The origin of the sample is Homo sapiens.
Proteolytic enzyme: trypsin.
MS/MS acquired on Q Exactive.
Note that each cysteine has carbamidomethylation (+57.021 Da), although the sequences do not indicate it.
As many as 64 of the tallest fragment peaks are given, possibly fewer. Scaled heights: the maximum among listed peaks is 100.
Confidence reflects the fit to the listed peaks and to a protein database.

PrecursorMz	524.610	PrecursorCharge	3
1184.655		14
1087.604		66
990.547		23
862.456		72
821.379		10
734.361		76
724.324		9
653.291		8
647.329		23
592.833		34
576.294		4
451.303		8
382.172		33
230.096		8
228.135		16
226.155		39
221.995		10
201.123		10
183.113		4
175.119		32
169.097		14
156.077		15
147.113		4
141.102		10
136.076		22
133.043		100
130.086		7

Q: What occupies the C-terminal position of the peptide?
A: Arginine [R].

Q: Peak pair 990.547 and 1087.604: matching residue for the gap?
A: Measured gap 97.057 versus residue mass 97.053: a match to proline (P).

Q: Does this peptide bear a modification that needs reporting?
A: No modification to report.

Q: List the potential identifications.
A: AGVCPPKKSAQCLR
Est. probability: 99%

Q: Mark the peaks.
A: 133.043 is immonium C(cam), 175.119 is y1, 226.155 is int(PK), 228.135 is b3, 451.303 is int(PPKK), 576.294 is y4, 592.833 is y10²⁺, 647.329 is y5, 734.361 is y6, 862.456 is y7, 990.547 is y8, 1087.604 is y9, 1184.655 is y10

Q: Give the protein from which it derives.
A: Antileukoproteinase (SLPI, P03973), residues 32 to 45.

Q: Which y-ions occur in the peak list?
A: y1, y4, y5, y6, y7, y8, y9 and y10.

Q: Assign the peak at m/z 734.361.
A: The annotation at m/z 734.361 is y6, which stands for the last 6 residues (SAQCLR), charge 1+.